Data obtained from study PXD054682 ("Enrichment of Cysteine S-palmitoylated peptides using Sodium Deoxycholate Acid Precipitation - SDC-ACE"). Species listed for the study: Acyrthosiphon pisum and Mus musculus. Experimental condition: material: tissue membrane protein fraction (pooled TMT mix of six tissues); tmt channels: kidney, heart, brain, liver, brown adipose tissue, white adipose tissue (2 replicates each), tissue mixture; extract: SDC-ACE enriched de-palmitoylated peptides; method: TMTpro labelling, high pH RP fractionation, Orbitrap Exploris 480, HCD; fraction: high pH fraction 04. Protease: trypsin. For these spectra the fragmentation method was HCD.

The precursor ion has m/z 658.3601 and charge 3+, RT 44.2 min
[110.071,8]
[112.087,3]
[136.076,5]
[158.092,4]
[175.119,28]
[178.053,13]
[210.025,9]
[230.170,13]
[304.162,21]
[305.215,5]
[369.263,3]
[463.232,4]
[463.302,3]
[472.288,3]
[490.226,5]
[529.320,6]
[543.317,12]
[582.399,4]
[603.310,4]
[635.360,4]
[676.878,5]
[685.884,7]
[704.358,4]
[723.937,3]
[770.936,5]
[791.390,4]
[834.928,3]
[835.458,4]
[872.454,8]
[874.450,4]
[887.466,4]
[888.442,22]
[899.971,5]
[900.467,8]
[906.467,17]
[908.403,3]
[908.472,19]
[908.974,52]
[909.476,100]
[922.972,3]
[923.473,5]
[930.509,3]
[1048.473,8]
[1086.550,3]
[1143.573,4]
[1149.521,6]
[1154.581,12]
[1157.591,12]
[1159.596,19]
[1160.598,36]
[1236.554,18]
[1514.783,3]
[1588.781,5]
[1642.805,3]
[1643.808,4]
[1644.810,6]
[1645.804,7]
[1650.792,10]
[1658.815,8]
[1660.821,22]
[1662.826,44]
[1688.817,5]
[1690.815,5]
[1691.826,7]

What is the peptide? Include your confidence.
[TMTpro]-K[TMTpro]STC[Carbamidomethyl]PSTLGEER [0.99]

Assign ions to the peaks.
175.119 y(1) | 888.442 y(8) | 304.162 y(2) | 1236.554 y(11) | 543.317 b(4)++ | 1048.473 y(9) | 900.467 b(11)++ isotope | 685.884 b(7)++ | 1149.521 y(10) | 490.226 y(4) | 305.215 cleaved tag | 899.971 b(11)++ | 770.936 b(9)++ | 676.878 b(7)-H2O++ | 635.360 b(6)++ | 158.092 y(1)-NH3 | 603.310 y(5) | 835.458 b(10)++ | 791.390 y(7) | 704.358 y(6) | 463.302 b(3)++ | 369.263 b(1)++ | 112.087 imm. R-NH3

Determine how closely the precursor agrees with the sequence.
The mass error is +2.0 ppm, as the calculated m/z is 658.3588.

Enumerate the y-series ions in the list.
y1, y2, y4, y5, y6, y7, y8, y9, y10 and y11.

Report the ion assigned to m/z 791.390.
Peak at m/z 791.390, assigned y(7): the last 7 residues (STLGEER), charge 1+.